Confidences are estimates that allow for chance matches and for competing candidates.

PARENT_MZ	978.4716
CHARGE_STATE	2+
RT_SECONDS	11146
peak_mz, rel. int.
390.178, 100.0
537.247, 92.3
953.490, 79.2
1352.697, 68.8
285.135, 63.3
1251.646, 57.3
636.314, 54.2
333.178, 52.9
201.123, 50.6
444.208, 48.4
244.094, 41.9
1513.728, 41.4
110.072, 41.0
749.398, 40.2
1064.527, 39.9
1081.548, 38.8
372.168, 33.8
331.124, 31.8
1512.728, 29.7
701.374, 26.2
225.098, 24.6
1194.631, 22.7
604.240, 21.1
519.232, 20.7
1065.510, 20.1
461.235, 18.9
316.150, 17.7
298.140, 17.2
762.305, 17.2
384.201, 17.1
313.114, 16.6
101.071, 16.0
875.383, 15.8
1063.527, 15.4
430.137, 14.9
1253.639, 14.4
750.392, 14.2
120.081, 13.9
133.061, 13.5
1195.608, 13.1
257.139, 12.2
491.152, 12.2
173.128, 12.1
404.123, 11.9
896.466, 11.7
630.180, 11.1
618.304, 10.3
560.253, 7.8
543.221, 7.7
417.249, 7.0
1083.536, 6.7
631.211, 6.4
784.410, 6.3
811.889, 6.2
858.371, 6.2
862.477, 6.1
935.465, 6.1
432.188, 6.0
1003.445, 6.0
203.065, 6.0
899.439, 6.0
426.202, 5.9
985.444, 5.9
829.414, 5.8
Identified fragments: 101.071 (Imm-Q), 110.072 (Imm-H), 120.081 (Imm-F), 173.128 (a2), 201.123 (b2), 203.065 (int. SD), 225.098 (int. HS), 244.094 (int. DQ), 257.139 (int. FH-CO), 285.135 (int. FH), 298.140 (b3-H2O), 313.114 (int. SDQ-H2O), 316.150 (b3), 331.124 (int. SDQ), 372.168 (y3-H2O), 384.201 (int. VFH), 390.178 (y3), 404.123 (int. DQC(+57.02)), 417.249 (int. GFLV), 426.202 (b4-H2O), 432.188 (int. C(+57.02)TGL), 444.208 (b4), 491.152 (int. SDQC(+57.02)), 519.232 (y4-H2O), 537.247 (y4), 604.240 (b5), 618.304 (y5-H2O), 636.314 (y5), 749.398 (y6), 762.305 (b7), 811.889 (y14-H2O++), 858.371 (b8-NH3), 875.383 (b8), 896.466 (y7), 953.490 (y8), 985.444 (b9-H2O), 1003.445 (b9), 1063.527 (y9-H2O), 1064.527 (y9-NH3), 1081.548 (y9), 1194.631 (y10), 1251.646 (y11), 1352.697 (y12), 1512.728 (y13), 1513.728 (y13 iso1)
Possible identities:
1) LSDQC(+57.02)TGLQGFLVFHSF (very high, 99%)
Formula: C89H130N22O26S; Theoretical neutral mass: 1954.9247 Da; From protein: Tubulin alpha-4A chain (TUBA4A, P68366); Location: 125-141; Species: Homo sapiens; Neutral mass: 1954.929 Da; Order not fixed by the main ion series: L1-S2, H15-F17

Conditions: The material is from Homo sapiens. Conditions of this sample: material: formalin-fixed paraffin-embedded tumor tissue; clinical group: diffuse large B-cell lymphoma; mixed: patient tumor and super-SILAC cell line standard; extract: tryptic peptides, strong anion exchange fractionation. The experiment used HCD for fragmentation.